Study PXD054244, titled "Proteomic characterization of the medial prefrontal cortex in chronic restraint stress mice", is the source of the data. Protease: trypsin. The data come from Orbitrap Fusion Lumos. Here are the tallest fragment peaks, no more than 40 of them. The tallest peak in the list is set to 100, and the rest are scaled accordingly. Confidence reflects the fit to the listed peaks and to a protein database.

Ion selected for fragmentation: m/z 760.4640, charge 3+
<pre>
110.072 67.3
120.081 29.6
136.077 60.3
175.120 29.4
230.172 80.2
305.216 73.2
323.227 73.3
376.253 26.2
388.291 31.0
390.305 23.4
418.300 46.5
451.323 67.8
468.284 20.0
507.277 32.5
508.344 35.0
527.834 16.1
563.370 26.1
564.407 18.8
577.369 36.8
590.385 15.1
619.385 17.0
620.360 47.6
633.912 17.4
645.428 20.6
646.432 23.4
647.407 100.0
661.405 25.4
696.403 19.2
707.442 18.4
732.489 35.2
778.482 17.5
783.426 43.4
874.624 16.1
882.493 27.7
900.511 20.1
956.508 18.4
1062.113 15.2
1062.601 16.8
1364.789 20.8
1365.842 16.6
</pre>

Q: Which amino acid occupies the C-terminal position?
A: It is lysine (K).

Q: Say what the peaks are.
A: 120.081 is imm(F) | 136.077 is imm(Y) | 305.216 is tag ion | 451.323 is y1 | 468.284 is b1 | 527.834 is b4^2 | 577.369 is b5^2 | 633.912 is b6^2 | 696.403 is y3

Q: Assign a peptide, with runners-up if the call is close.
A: (+304.21)-YK(+304.21)PGVLLGFNMK(+304.21)
Estimated probability: 99%

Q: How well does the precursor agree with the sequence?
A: Expected m/z 760.4637; deviation +0.4 ppm.

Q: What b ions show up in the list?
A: b1, b4, b5 and b6.

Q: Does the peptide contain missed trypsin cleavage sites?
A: None were missed.

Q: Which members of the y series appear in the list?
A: y1 and y3.